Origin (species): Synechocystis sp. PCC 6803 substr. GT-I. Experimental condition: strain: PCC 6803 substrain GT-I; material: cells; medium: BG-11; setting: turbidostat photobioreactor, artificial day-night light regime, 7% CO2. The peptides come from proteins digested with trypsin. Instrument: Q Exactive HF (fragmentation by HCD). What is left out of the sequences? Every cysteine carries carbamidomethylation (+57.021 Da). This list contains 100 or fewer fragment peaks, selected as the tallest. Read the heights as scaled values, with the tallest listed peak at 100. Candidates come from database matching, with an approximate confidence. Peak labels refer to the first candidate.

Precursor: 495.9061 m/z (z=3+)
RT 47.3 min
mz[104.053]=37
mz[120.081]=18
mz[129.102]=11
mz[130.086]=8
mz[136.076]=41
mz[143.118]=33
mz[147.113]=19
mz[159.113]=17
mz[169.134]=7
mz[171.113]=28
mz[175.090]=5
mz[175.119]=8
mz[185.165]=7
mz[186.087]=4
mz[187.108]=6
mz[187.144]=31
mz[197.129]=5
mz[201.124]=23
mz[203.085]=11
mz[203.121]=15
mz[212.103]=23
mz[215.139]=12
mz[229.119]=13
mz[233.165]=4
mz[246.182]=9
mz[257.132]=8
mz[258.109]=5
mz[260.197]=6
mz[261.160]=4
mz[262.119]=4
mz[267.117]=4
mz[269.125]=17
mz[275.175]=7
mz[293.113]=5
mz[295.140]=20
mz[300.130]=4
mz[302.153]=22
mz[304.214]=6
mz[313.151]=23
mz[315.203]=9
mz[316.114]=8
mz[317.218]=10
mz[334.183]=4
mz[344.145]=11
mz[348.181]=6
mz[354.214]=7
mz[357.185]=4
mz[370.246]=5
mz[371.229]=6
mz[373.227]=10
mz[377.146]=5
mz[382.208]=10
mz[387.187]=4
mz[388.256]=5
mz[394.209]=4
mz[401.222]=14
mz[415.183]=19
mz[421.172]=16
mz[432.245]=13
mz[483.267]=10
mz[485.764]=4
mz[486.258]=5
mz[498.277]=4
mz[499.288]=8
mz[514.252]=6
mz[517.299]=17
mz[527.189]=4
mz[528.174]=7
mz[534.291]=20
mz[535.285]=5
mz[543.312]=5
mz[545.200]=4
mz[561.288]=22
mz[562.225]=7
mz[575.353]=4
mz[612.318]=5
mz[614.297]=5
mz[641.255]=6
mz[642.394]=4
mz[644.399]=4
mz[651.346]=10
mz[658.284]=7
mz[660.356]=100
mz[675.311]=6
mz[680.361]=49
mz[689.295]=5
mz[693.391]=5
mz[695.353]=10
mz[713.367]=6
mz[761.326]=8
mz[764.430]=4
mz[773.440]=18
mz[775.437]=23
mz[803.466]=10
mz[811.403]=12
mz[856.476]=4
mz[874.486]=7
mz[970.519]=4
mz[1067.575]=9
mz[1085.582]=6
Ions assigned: 680.361: y5, 136.076: immonium Y, 104.053: immonium M, 147.113: y1, 120.081: immonium F, 517.299: y4, 421.172: internal YEQ, 811.403: y6, 129.102: y1-H2O, 499.288: y4-H2O, 130.086: y1-NH3, 562.225: b5, 658.284: b6-NH3, 675.311: b6, 371.229: y3-NH3, 260.197: y2, 377.146: internal NFD, 370.246: y3-H2O, 388.256: y3, 300.130: b3, 186.087: b2, 545.200: b5-NH3
Leading candidate: ANNFDLMYEQIK 99%
Elemental formula: C66H100N16O21S | Monoisotopic mass: 1484.6970 Da | Precursor mass error: -0.3 ppm | Bonds covered: 9 of 11 | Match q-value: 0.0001 | Order taken from the database: A1-N2, F4-D5